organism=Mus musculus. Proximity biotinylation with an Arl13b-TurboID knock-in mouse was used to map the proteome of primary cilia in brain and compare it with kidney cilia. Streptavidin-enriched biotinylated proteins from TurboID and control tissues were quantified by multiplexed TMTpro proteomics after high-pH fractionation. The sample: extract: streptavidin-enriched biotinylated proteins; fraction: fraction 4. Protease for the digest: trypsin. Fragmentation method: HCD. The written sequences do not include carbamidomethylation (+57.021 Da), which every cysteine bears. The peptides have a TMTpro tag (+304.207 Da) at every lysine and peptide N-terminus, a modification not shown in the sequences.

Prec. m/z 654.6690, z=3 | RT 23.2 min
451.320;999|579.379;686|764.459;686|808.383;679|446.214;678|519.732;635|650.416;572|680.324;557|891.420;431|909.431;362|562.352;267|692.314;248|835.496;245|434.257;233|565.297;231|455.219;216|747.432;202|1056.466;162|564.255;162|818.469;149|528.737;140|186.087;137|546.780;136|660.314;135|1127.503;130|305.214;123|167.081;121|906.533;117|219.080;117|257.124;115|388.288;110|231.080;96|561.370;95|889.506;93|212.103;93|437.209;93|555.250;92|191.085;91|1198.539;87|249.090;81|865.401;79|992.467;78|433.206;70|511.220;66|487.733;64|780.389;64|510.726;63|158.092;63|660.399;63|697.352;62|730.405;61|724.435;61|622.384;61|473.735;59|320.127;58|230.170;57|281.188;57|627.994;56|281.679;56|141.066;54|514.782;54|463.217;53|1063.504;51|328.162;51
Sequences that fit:
- EMDQTM[Oxidation]AANAQK: 0.99
Modifications: oxidation on M6
Elemental formula: C68[13C]14H138N18[15N]4O28S2
Protein's organism: Mus musculus
Precursor neutral mass: 1960.985 Da
Identified fragments:
  451.320 y1
  579.379 y2
  650.416 y3
  764.459 y4
  835.496 y5
  906.533 y6
  434.257 b1
  565.297 b2
  680.324 b3
  808.383 b4
  909.431 b5
  1056.466 b6
  1127.503 b7
  1198.539 b8
  561.370 y2-H2O
  562.352 y2-NH3
  281.679 y2-NH3^2
  747.432 y4-NH3
  818.469 y5-NH3
  889.506 y6-NH3
  891.420 b5-H2O
  992.467 b6-CH4SO
  1063.504 b7-CH4SO
  780.389 a4
  158.092 internal AN-CO
  186.087 internal AN
  191.085 internal M[Oxidation]A-CO
  219.080 internal M[Oxidation]A
  231.080 internal TM[Oxidation]-H2O
  249.090 internal TM[Oxidation]
  257.124 internal AAN
  320.127 internal TM[Oxidation]A
  328.162 internal AANA
  305.214 cleaved tag